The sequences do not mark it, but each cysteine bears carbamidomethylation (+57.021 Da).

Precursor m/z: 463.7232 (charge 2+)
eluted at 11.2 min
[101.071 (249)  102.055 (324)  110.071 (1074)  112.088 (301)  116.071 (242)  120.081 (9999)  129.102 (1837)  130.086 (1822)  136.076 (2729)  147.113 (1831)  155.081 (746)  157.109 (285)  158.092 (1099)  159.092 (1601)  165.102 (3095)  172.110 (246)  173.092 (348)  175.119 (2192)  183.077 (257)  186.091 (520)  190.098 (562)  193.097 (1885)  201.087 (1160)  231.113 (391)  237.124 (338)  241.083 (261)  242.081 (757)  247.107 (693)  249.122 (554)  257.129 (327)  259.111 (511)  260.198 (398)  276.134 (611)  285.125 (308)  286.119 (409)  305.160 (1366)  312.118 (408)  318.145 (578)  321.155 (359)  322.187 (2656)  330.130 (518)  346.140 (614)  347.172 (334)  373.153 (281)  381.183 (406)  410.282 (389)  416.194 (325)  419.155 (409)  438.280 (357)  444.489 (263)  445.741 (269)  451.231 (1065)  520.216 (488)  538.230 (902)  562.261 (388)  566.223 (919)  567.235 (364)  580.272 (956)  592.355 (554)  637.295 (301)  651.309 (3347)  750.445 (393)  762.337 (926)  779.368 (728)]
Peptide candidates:
1. FQAEEFR 99%
Mods: none
Mass error: +2.7 ppm
Share of listed intensity explained: 50%
Backbone bonds with an ion: 6 of 6
Observed mass: 925.432 Da
Stretches of unproven order: none
Identified fragments: 101.071 = immonium Q, 102.055 = immonium E, 112.088 = immonium R-17, 120.081 = immonium F, 157.109 = y1-18, 158.092 = y1-17, 173.092 = internal-AE-28, 175.119 = y1, 183.077 = internal-AE-18, 201.087 = internal-AE, 259.111 = b2-17, 276.134 = b2, 305.160 = y2-17, 312.118 = internal-AEE-18, 322.187 = y2, 330.130 = internal-AEE, 347.172 = b3, 381.183 = y6-18(2+), 451.231 = y3, 562.261 = y4-18, 580.272 = y4, 651.309 = y5, 762.337 = y6-17, 779.368 = y6

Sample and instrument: Species listed for the study: Rattus norvegicus and Clonorchis sinensis. Experimental condition: time: adult stage. Cleaved with trypsin. MS/MS acquired on LTQ Orbitrap Elite.